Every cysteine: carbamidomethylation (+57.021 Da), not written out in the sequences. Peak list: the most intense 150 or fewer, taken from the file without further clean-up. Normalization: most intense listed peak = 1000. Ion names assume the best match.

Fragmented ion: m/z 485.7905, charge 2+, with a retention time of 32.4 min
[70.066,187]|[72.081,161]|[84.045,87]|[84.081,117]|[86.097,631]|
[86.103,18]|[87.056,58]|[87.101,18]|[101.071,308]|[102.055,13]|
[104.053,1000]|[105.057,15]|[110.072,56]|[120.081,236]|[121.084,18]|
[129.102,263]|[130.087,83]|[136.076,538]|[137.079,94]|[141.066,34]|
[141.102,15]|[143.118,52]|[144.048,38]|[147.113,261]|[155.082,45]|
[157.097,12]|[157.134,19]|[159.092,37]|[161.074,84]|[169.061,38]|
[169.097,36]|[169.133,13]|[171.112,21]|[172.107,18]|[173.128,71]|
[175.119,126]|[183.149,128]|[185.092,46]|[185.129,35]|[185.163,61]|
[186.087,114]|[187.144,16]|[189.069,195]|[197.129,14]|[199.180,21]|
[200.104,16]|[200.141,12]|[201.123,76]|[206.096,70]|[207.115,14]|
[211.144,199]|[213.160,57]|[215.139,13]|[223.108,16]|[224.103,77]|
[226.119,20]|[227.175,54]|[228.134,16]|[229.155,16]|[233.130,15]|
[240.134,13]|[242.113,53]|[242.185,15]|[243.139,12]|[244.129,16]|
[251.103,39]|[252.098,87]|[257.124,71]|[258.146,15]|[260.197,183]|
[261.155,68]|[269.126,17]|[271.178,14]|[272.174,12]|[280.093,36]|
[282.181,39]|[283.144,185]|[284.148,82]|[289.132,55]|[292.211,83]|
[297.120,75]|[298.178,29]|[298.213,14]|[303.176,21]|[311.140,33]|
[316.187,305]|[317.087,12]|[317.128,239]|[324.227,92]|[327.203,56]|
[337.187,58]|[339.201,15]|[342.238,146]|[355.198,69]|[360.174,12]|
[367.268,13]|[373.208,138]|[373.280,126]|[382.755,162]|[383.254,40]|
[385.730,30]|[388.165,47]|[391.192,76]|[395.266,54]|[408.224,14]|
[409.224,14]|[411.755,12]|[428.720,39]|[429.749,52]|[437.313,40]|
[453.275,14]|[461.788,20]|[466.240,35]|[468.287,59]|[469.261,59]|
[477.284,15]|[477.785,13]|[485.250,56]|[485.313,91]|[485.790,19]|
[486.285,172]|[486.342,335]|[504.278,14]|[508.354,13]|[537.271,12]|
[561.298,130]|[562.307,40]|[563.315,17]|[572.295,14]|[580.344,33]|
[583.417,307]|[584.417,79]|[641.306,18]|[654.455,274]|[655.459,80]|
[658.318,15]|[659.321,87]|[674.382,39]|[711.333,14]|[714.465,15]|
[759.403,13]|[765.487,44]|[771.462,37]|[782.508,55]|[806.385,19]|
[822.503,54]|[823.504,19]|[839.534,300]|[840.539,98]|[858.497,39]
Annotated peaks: [(147.113, "y1 +K"), (260.197, "y2 +L"), (373.280, "y3 +I"), (583.417, "y5 +PI"), (292.211, "y5^2"), (654.455, "y6 +A"), (782.508, "y7 +Q"), (839.534, "y8 +G"), (189.069, "b2 +MG"), (317.128, "b3 +Q"), (388.165, "b4 +A"), (129.102, "y1-H2O"), (130.087, "y1-NH3"), (242.185, "y2-H2O"), (765.487, "y7-NH3"), (822.503, "y8-NH3"), (411.755, "y8-NH3^2"), (161.074, "a2"), (289.132, "a3"), (485.790, "precursor^2"), (141.102, "internal AP-CO"), (169.097, "internal AP"), (172.107, "internal QA-CO"), (183.149, "internal PI-CO"), (186.087, "internal GQ"), (199.180, "internal II-CO"), (200.104, "internal QA"), (211.144, "internal PI"), (227.175, "internal II"), (257.124, "internal GQA"), (282.181, "internal API"), (324.227, "internal PII"), (395.266, "internal APII"), (437.313, "internal PIIL"), (70.066, "imm P"), (84.045, "imm Q-NH3"), (84.081, "imm K-NH3"), (86.097, "imm L/I"), (101.071, "imm Q"), (104.053, "imm M"), (87.101, "imm L/I isotope"), (105.057, "imm M isotope"), (584.417, "y5 isotope"), (655.459, "y6 isotope"), (823.504, "y8-NH3 isotope"), (840.539, "y8 isotope")]
Peptide call: MGQAPIILK, confident
Chemical formula: C44H79N11O11S; Calculated mass: 969.5681 Da; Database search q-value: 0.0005; Order taken from the database: P5-I6

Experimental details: This one is from Psylliodes chrysocephalus. Sample details: material: whole body, adult females (pool of 4). Peptides were produced with trypsin as the protease. For these measurements the instrument was Q Exactive and fragmentation was done by HCD.